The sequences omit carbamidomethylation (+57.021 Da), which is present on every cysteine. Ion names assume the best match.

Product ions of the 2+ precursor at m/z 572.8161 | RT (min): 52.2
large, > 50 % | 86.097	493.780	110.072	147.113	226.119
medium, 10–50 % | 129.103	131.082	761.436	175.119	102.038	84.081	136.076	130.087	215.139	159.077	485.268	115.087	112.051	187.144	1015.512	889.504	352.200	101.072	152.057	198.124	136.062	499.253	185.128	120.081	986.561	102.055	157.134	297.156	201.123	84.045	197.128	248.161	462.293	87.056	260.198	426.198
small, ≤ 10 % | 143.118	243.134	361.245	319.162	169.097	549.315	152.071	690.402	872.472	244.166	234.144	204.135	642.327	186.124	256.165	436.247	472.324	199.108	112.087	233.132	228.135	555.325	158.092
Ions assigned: {"immonium E-H2O": 84.05, "immonium K-NH3": 84.08, "immonium L/I": 86.10, "immonium Q": 101.07, "immonium E": 102.06, "y1-H2O": 129.10, "y1-NH3": 130.09, "a2": 131.08, "y1": 147.11, "b2": 159.08, "a3": 228.14, "y2": 260.20, "int. APQ": 297.16, "y3": 361.25, "int. PQAE": 426.20, "y8-H2O^2": 436.25, "y4": 462.29, "y9-NH3^2": 485.27, "y9^2": 493.78, "y6": 690.40, "y7": 761.44, "y8-NH3": 872.47, "y8": 889.50, "y9": 986.56}
Potential peptides:
1. SAPQAEVTTLK (99%)
Calculated mass: 1143.6136 Da
Explained intensity: 49%
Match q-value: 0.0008
From protein: Cytochrome b-c1 complex subunit 1, mitochondrial (ucr-1, P98080)
Position in protein: 34-44
Neutral mass: 1143.618 Da
Residues the ladder does not order: S1-A2, E6-V7

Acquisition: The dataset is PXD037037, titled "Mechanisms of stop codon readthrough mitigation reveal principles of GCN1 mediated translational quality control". Species in the dataset: Caenorhabditis elegans and Homo sapiens. Proteolysis: trypsin. Mass spectrometer: Q Exactive HF. Fragmentation method: HCD.